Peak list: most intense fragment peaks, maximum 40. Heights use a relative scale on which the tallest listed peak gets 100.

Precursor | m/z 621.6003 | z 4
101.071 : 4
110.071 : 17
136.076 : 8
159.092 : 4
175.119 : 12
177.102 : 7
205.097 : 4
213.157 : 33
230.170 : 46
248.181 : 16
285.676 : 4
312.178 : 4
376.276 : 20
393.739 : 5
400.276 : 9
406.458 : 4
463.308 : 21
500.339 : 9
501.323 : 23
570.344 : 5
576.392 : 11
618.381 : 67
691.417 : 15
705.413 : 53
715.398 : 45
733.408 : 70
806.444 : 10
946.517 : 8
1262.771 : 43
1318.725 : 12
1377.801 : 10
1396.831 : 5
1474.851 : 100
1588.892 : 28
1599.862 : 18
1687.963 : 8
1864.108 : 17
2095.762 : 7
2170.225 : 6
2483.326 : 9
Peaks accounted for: {"y1 +K[+229.1629]": 376.276, "y2 +S": 463.308, "y3 +L": 576.392, "y4 +D": 691.417, "y5 +D": 806.444, "y7 +K[+229.1629]V": 1262.771, "b2 +[+229.1629]-GL": 400.276, "b5-CH4SO": 733.408, "b7-CH4SO": 946.517, "immonium Y": 136.076, "cleaved tag": 230.170}
Rank 1: [+229.1629]-GLM[+15.9949]YSVNPNK[+229.1629]VDDLSK[+229.1629]
Probability: 0.90
Chemical formula: C101[13C]12H186N23[15N]3O33S | Theoretical neutral mass: 2482.3710 Da | Explained intensity: 33% | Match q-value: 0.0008 | Protein: Gastrokine-1 (GKN1, Q9NS71) | Protein positions: 118-133 | Organism: Homo sapiens

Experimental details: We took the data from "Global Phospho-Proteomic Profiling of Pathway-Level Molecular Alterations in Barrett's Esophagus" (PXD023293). The sample is from Homo sapiens. Digestion enzyme: trypsin. Spectra were acquired on Q Exactive HF-X. The peak lists were processed by MaxQuant, which moves fragments of known charge to their 1+ m/z.